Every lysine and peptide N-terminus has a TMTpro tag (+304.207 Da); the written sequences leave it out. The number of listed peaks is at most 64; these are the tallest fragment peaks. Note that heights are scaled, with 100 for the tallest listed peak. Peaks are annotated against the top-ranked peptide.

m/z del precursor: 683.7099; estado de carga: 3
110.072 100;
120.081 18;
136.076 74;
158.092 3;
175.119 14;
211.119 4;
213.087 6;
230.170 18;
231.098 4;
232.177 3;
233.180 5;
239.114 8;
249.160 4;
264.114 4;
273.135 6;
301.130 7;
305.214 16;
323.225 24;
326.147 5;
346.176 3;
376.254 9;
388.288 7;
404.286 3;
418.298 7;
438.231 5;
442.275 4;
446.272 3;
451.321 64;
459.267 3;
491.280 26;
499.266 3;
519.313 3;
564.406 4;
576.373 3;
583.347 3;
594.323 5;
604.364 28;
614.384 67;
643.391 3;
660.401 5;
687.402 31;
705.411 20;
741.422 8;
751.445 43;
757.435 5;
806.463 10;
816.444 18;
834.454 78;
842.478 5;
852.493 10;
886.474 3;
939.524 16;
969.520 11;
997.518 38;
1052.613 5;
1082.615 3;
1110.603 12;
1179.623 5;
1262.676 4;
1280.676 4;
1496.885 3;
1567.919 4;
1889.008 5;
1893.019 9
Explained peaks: 451.321: y1, 614.384: y2, 751.445: y3, 852.493: y4, 939.524: y5, 1052.613: y6, 376.254: b1, 491.280: b2, 604.364: b3, 705.411: b4, 834.454: b5, 997.518: b6, 1110.603: b7, 687.402: b4-H2O, 816.444: b5-H2O, 1179.623: b8-H2O, 1280.676: b9-H2O, 576.373: a3, 806.463: a5, 969.520: a6, 211.119: internal-TH-CO, 213.087: internal-TE-H2O, 231.098: internal-TE, 239.114: internal-TH, 273.135: internal-HY-CO, 301.130: internal-HY, 326.147: internal-STH, 110.072: imm H, 136.076: imm Y, 305.214: whole tag
ID: ADLTEYLSTHYK (99%)
Calculated monoisotopic mass: 2048.1076 Da
Bonds covered: 11 of 11
From protein: Cytochrome b-c1 complex subunit 1, mitochondrial (UQCRC1, P31930)
Residues: 214-225
Neutral mass: 2048.108 Da

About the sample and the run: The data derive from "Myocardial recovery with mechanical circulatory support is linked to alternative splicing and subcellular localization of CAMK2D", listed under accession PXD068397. The origin of the sample is Homo sapiens. The peptides come from proteins digested with trypsin. Acquired on Q Exactive HF-X. Fragment m/z values are singly charged equivalents where a charge could be assigned, and as recorded otherwise.